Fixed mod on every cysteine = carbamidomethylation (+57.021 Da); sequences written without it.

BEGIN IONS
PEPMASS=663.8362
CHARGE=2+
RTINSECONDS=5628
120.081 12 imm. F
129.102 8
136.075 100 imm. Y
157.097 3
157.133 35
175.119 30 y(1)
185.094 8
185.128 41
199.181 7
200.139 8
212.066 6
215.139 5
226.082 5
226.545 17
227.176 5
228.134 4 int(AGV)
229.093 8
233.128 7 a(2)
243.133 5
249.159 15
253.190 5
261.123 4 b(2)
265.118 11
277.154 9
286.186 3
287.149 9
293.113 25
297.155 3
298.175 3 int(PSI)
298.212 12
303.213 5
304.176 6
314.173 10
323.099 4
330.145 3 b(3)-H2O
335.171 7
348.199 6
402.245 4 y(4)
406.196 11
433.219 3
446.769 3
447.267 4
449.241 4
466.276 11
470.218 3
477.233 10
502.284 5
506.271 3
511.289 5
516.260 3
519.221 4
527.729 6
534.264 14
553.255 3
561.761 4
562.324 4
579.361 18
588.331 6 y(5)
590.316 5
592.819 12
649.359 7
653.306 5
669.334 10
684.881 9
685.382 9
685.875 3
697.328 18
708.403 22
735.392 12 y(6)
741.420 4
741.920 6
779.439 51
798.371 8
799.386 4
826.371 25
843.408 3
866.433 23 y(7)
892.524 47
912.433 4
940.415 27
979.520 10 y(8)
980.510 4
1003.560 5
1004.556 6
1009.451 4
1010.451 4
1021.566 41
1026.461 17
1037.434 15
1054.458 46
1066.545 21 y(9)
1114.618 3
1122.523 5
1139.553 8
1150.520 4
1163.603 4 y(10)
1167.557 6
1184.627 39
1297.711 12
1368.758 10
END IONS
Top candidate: YPSIMFWAGVR, probability 0.99
Mods: none | Molecular formula: C64H91N15O14S | Theoretical neutral mass: 1325.6591 Da | Precursor mass error: -0.9 ppm | Share of listed intensity explained: 21% | Protein match: Amidohydrolase (Ferpe_0319, H9UAB7) | Neutral mass: 1325.658 Da | Stretches of unproven order: A8-V10

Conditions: Source species: Fervidobacterium pennivorans DSM 9078. Conditions of this sample: strain: DSM 9078; genome: CP003260. For digestion, trypsin was used. Recorded on Orbitrap Exploris 480.